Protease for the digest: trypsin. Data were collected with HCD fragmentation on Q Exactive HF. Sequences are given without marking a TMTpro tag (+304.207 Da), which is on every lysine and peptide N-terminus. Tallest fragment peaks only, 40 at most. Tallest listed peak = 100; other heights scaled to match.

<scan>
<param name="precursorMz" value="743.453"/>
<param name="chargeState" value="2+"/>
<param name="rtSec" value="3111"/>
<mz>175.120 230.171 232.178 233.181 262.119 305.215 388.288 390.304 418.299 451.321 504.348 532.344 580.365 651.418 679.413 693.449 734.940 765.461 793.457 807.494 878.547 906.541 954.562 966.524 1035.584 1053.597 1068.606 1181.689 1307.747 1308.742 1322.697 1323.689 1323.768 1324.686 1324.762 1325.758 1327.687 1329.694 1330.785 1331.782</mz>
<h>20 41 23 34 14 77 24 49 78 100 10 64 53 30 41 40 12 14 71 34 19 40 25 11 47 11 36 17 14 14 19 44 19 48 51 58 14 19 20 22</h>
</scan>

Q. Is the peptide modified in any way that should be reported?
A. No.

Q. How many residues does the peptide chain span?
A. It contains 7 residues.

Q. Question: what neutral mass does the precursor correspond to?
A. 1484.891 Da, calculated as (m/z − 1.00728) × 2.

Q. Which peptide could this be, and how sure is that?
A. LNFNLEK
Chance of being right: 0.99

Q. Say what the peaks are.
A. {"y1": 451.321, "b1": 418.299, "whole tag": 305.215, "b4": 793.457, "b2": 532.344, "y2": 580.365, "a1": 390.304, "b6": 1035.584, "b3": 679.413, "b5": 906.541, "y3": 693.449, "y6": 1068.606, "y4": 807.494, "a3": 651.418, "y5": 954.562, "a5": 878.547, "int. NF": 262.119, "a4": 765.461, "p-NH3²⁺": 734.940, "a2": 504.348}

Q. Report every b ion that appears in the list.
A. b1, b2, b3, b4, b5 and b6.